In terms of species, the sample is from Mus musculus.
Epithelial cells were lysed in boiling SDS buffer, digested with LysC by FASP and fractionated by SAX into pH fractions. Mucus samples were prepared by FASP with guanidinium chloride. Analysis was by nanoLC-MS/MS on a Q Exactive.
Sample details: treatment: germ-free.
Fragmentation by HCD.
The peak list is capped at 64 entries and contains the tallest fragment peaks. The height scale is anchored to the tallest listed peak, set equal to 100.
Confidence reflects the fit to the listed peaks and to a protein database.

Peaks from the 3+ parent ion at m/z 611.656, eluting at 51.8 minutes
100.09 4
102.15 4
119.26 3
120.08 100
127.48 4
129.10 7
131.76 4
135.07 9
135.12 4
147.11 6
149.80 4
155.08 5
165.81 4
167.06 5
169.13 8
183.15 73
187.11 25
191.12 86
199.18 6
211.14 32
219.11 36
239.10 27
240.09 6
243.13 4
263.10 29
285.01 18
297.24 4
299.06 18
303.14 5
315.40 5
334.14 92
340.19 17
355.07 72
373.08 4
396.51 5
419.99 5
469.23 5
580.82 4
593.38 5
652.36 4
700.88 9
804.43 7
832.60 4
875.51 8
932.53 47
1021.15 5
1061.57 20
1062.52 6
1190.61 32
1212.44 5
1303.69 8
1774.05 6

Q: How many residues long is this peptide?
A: 17 residues.

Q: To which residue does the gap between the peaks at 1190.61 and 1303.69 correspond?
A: Gap of 113.08 observed, consistent with residue mass 113.08 for leucine or isoleucine (L/I).

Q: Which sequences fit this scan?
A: AFDVPIEEGPVFRTGAK, very strong, 99%

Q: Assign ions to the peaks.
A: 120.08 -> imm F, 334.14 -> b3, 191.12 -> a2, 183.15 -> int. PI-CO, 932.53 -> y9, 219.11 -> b2, 211.14 -> int. PI, 1190.61 -> y11, 263.10 -> int. FD, 1061.57 -> y10, 340.19 -> int. PIE, 700.88 -> y13++, 875.51 -> y8, 1303.69 -> y12, 129.10 -> y1-H2O, 147.11 -> y1, 469.23 -> int. PIEE, 155.08 -> int. GP, 243.13 -> int. IE, 652.36 -> y12++

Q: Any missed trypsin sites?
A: Uncut after R13; total 1.

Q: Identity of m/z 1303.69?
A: The peak at m/z 1303.69 comes from y12, that is, the last 12 residues (IEEGPVFRTGAK), charge 1+.

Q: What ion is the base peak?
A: At m/z 120.08: imm F, corresponding to the immonium ion of phenylalanine.

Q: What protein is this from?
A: Glyoxalase domain-containing protein 5 (Glod5, Q9D8I3), residues 108 to 124.